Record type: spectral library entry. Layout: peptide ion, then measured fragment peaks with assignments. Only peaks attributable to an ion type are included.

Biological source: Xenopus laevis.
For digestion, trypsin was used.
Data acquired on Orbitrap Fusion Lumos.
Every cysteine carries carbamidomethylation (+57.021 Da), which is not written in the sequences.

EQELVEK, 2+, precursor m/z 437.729
'102.0544': 54 [a1],
'129.1017': 59 [y1-H2O],
'130.0856': 36 [y1-NH3],
'147.1122': 96 [y1],
'185.1645': 7 [int. LV-CO],
'201.1229': 8 [int. VE-CO],
'213.1587': 7 [int. LV],
'215.1390': 7 [int. EL-CO],
'229.1182': 14 [int. VE],
'240.0977': 100 [b2-H2O],
'241.0810': 13 [b2-NH3],
'243.1340': 14 [int. EL],
'258.1096': 9 [b2],
'258.1449': 85 [y2-H2O],
'276.1556': 78 [y2],
'369.1414': 38 [b3-H2O],
'375.2251': 45 [y3],
'488.3098': 12 [y4],
'617.3546': 17 [y5]
Conf.: near certain

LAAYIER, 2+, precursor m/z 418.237
'112.0870': 3 [immonium R-NH3],
'115.0867': 4 [int. AA-CO],
'136.0758': 20 [immonium Y],
'143.0815': 5 [int. AA],
'157.1337': 100 [a2],
'158.0926': 4 [y1-NH3],
'175.1191': 46 [y1],
'185.1286': 74 [b2],
'207.1128': 13 [int. AY-CO],
'215.1394': 2 [int. IE-CO],
'235.1081': 9 [int. AY],
'243.1342': 3 [int. IE],
'256.1653': 7 [b3],
'287.1352': 9 [y2-NH3],
'304.1620': 6 [y2],
'306.1454': 5 [int. AAY],
'348.1925': 2 [int. AYI],
'400.2197': 3 [y3-NH3],
'580.3085': 14 [y4],
'651.3449': 40 [y5],
'722.3823': 23 [y6]
Conf.: near certain

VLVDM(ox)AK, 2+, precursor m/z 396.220
'129.1022': 15 [y1-H2O],
'130.0864': 4 [y1-NH3],
'147.1128': 10 [y1],
'185.1650': 100 [a2],
'213.1601': 21 [b2],
'218.1501': 12 [y2],
'263.0699': 6 [int. DM(ox)],
'301.1885': 8 [y3-CH4SO],
'362.1392': 5 [int. VDM(ox)],
'365.1863': 6 [y3],
'416.2168': 6 [y4-CH4SO],
'480.2154': 8 [y4],
'515.2849': 20 [y5-CH4SO],
'579.2843': 18 [y5],
'628.3676': 4 [y6-CH4SO],
'692.3669': 6 [y6]
Conf.: near certain